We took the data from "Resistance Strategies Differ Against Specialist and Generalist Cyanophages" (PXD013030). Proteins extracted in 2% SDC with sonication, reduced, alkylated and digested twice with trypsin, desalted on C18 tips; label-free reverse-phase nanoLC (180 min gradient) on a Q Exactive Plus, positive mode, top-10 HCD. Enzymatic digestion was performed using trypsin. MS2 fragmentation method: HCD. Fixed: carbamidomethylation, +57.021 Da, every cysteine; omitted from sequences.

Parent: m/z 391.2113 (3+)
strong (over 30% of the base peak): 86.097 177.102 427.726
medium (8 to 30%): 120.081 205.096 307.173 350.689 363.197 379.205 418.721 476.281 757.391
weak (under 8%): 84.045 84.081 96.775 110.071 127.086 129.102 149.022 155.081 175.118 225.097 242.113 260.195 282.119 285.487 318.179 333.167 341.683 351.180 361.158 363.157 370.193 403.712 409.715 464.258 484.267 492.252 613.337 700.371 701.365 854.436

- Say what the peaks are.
  86.097 -> immonium L/I; 110.071 -> immonium H; 120.081 -> immonium F; 127.086 -> PG-CO internal; 155.081 -> PG internal; 175.118 -> y1; 177.102 -> a2; 205.096 -> b2; 225.097 -> SH internal; 242.113 -> PGS internal; 282.119 -> GSH internal; 285.487 -> y8 3+; 307.173 -> y5 2+; 318.179 -> b3; 341.683 -> y6-H2O 2+; 350.689 -> y6 2+; 363.197 -> y3; 370.193 -> y7-H2O 2+; 418.721 -> y8-H2O 2+; 427.726 -> y8 2+; 476.281 -> y4; 484.267 -> y9 2+; 492.252 -> PGSHI internal; 613.337 -> y5; 700.371 -> y6; 757.391 -> y7; 854.436 -> y8

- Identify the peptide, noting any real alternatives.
  GFIPGSHISTR
Certainty: firm, 99%
Runners-up: none